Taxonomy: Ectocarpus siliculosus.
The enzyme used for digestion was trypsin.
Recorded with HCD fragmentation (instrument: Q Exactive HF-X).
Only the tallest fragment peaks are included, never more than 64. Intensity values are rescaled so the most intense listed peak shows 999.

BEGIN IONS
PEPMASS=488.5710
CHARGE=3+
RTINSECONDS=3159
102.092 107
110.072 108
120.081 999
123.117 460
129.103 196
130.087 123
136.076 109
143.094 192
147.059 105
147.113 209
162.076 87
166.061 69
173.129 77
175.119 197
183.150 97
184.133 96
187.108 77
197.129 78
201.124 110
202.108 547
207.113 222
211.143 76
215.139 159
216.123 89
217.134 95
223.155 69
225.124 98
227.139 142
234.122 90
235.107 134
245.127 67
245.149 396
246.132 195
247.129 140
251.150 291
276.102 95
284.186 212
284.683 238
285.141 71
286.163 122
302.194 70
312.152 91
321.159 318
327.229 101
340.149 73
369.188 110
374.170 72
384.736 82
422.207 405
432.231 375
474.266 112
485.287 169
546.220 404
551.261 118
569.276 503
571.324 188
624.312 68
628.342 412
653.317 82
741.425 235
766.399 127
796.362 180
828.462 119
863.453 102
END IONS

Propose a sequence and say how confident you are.
LHPFEGDVFTC(pam)K - 0.90

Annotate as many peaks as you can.
y1 +K 147.113, y2 +C(pam) 321.159, y3 +T 422.207, y4 +F 569.276, y4²⁺ 285.141, b2 +LH 251.150, b5 +PFE 624.312, b7 +GD 796.362, y1-H2O 129.103, y1-NH3 130.087, y4-H2O 551.261, a2 223.155, internal-PFE 374.170, internal-PFEGD 546.220, imm. H 110.072, imm. F 120.081

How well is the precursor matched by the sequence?
Against the calculated m/z of 488.5711, the error is -0.2 ppm.

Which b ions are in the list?
b2, b5 and b7.